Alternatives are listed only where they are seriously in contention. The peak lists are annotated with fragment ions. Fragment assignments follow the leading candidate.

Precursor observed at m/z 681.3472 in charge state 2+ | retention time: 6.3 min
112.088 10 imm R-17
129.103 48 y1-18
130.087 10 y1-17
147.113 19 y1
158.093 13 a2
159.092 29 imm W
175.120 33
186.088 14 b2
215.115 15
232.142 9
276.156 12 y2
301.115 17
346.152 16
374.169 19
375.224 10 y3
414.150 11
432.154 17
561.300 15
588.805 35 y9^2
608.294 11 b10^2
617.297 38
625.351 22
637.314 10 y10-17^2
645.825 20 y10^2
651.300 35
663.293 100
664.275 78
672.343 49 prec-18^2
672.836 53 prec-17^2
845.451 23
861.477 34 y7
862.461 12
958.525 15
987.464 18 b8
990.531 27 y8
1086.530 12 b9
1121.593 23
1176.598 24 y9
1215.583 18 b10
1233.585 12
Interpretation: ANWESKRDVEK
Match confidence: high, 99%
PTMs: none
Formula: C58H92N18O20
Precursor error: +4.6 ppm
Bond coverage: 7 of 10
Stretches of unproven order: S5-D8

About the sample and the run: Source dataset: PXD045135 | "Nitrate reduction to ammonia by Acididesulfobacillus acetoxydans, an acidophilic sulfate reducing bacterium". Material from Acididesulfobacillus acetoxydans was analysed. Experimental condition: strain: DSM 29876; material: cells; medium: anoxic basal medium with glycerol and yeast extract; time: mid-exponential phase; treatment: sulfate as electron acceptor (20 mM sulfate). Peptides were produced with trypsin as the protease. Note that the data were acquired on Orbitrap Exploris 480 with HCD fragmentation.